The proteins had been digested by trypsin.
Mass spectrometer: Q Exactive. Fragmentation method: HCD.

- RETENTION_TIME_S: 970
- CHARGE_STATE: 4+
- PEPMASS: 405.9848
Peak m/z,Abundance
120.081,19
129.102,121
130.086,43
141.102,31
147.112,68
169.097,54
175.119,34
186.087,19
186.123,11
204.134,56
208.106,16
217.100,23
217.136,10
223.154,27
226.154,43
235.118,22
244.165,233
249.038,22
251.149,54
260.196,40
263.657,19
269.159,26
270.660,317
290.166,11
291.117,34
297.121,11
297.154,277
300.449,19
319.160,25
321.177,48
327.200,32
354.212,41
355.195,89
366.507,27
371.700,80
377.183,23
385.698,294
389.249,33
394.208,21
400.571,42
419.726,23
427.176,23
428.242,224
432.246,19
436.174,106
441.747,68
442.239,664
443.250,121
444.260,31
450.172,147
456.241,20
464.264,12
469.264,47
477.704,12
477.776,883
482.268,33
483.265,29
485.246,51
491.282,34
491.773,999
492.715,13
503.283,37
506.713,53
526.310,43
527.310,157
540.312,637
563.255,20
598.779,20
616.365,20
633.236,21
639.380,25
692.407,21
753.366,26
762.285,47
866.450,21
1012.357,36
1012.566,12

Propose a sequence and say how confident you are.
* RGVGDRELVVPAQPK - 0.99

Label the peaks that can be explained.
491.773: b9++; 442.239: b8++; 540.312: y5+; 270.660: y5++; 385.698: b7++; 297.154: int PAQ; 244.165: y2+; 129.102: y1-H2O+; 355.195: y3-NH3+; 147.112: y1+; 169.097: int PA; 485.246: b5+; 321.177: b6++; 226.154: y2-H2O+; 130.086: y1-NH3+; 354.212: y3-H2O+; 141.102: int PA-CO; 483.265: b9-NH3++; 753.366: b7-NH3+; 639.380: y6+; 377.183: b7-NH3++; 866.450: b8-NH3+; 394.208: int PAQP

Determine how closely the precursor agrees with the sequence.
Theory gives m/z 405.9850; the error is then -0.4 ppm.

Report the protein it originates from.
Pseudouridine synthase (CCNA_02059, A0A0H3C9P6), residues 196 to 210.

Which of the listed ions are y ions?
y1, y2, y5 and y6.

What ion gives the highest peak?
Peak at m/z 491.773, assigned b9++: the first 9 residues (RGVGDRELV), charge 2+.